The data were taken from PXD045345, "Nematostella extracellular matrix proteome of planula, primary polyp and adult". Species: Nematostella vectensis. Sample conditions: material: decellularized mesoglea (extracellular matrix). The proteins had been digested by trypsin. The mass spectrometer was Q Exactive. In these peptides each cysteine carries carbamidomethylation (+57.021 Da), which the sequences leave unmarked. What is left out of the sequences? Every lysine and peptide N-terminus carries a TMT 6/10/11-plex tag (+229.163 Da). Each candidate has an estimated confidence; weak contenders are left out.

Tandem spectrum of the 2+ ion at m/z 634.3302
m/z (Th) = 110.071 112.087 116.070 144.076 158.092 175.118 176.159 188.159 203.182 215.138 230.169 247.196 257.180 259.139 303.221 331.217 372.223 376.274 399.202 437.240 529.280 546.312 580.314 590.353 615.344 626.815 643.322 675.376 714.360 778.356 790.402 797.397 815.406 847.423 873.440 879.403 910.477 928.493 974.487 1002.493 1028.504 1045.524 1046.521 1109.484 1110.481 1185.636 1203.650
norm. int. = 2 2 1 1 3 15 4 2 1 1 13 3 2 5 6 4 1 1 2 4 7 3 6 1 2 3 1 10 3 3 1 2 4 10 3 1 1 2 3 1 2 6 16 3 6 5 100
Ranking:
* TM(ox)DNATLTR	confident, 99%
Chemical formula: C48[13C]4H91N14[15N]O19S
Precursor mass error: +1.4 ppm
Explained intensity: 30%
Bond coverage: 6 of 8
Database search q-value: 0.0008
Protein: Uncharacterized protein (NEMVEDRAFT_v1g247373, A7STU3)
Position in protein: 334-342
Fragment ions: 112.09 [immonium R-17], 158.09 [y1-17], 175.12 [y1], 230.17 [whole tag], 259.14 [y2-17], 303.22 [a1], 331.22 [b1], 372.22 [y3-17], 529.28 [b3-64], 643.32 [b4-64], 675.38 [y6], 714.36 [b5-64], 778.36 [b5], 790.40 [y7], 815.41 [b6-64], 873.44 [y8-64], 879.40 [b6], 928.49 [b7-64]